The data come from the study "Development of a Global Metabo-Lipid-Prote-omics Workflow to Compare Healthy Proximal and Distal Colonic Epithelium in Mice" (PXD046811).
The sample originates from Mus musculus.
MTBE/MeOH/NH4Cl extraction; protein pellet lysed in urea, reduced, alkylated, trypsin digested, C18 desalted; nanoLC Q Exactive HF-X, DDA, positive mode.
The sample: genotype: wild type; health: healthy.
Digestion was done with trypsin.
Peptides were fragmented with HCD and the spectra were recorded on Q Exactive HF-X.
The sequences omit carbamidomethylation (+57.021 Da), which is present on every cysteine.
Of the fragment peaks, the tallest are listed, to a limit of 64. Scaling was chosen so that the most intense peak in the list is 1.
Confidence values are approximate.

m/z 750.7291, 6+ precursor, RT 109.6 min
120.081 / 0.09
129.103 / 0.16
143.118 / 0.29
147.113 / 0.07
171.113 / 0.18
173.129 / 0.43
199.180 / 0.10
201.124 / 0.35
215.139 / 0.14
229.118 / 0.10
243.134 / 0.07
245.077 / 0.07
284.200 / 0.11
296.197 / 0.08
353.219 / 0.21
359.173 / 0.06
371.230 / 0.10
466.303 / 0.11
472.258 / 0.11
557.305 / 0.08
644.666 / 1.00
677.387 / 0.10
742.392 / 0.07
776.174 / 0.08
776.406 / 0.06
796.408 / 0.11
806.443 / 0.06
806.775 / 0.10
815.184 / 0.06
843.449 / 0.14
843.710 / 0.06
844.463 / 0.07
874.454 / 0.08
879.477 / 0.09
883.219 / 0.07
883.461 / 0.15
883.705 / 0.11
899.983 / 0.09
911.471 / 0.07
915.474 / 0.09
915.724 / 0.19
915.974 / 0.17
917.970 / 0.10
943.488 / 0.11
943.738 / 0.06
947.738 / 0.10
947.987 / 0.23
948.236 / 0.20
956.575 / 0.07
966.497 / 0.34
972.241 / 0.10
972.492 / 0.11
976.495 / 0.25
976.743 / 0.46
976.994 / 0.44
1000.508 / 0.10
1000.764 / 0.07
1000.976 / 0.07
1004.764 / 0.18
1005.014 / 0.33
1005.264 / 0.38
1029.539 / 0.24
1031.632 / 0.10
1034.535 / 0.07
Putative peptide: GIISILDEECLRPGEATDLTFLEKLEDTVKPHPHFLTHK
Reliability: 60%
Not ruled out: anything else (40%)
Observed mass: 4498.331 Da
Fragment matches: 143.118 (a2), 353.219 (b4-H2O), 171.113 (b2), 129.103 (y1-H2O), 843.449 (y14++), 466.303 (b5-H2O), 284.200 (b3), 806.775 (y20+++ isotope), 371.230 (b4), 120.081 (immonium F), 899.983 (y15++), 879.477 (y7), 557.305 (y9++), 147.113 (y1), 806.443 (y20+++)